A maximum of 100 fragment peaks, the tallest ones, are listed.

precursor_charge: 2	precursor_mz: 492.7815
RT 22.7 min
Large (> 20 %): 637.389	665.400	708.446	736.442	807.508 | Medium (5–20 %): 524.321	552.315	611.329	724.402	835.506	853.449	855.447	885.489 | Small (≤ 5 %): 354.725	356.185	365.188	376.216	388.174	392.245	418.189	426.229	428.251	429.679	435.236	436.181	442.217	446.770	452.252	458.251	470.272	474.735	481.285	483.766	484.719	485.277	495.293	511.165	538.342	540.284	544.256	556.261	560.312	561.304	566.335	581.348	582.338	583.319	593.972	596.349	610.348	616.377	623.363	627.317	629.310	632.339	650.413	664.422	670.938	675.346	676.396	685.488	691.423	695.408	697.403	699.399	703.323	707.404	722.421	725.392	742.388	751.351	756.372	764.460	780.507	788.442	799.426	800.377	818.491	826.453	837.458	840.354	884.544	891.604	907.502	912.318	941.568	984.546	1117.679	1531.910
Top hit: VPRQALAVM
Probability: 0.99
Modified residues: none
Mass error: -10.3 ppm
Share of listed intensity explained: 52%
Cleavages seen: 8 of 8
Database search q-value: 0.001
Taxon: Homo sapiens
Measured neutral mass: 983.548 Da
Ions assigned: 481.29 is b4 | 524.32 is a5 | 552.32 is b5 | 566.34 is int(PRQAL) | 632.34 is y6 | 665.40 is b6 | 708.45 is a7 | 736.44 is b7 | 788.44 is y7 | 807.51 is a8 | 818.49 is b8-NH3 | 835.51 is b8 | 885.49 is y8 | 984.55 is p

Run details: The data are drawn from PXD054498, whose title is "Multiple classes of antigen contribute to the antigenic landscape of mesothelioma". Origin (species): Homo sapiens. Sample conditions: material: pleural effusion cells; clinical group: epithelioid malignant pleural mesothelioma; extract: HLA class I peptides (W6/32 immunoprecipitation). Digestion enzyme: none used. Analysis was carried out on Bruker Daltonics timsTOF series.